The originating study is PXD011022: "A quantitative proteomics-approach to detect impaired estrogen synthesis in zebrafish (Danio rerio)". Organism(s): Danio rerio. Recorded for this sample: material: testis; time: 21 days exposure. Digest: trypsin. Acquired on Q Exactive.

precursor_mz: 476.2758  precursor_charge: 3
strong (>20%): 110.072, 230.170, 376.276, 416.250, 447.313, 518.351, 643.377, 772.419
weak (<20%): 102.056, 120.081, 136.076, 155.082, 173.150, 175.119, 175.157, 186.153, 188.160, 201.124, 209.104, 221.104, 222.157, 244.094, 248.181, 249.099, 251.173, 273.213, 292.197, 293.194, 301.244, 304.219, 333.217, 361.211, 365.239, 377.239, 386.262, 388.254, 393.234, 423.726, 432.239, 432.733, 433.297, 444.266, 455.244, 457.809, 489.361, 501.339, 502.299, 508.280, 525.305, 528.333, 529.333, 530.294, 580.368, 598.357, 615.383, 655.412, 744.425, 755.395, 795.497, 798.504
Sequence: [+229.1629]-WLNEHAAK[+229.1629]
Reliability: firm
Not ruled out: none close
Modified residues: a TMT 6/10/11-plex tag on the N-terminus and a TMT 6/10/11-plex tag on K8
Formula: C60[13C]8H105N15[15N]2O16
Theoretical neutral mass: 1425.8134 Da
Mass error: -5.5 ppm
From protein: adenosylhomocysteinase (ahcy, Q803T5)
Protein positions: 311-318
Taxon: Danio rerio
Stretches of unproven order: none
Peak assignments:
110.072 imm(H)
230.170 whole tag
376.276 y1+
643.377 b3+
518.351 y3+
447.313 y2+
772.419 b4+
416.250 b1+
744.425 a4+
529.333 b2+
388.254 a1+
102.056 imm(E)
501.339 a2+
615.383 a3+
455.244 b5++
655.412 y4+
209.104 internal-HA
755.395 b4-NH3+
244.094 internal-NE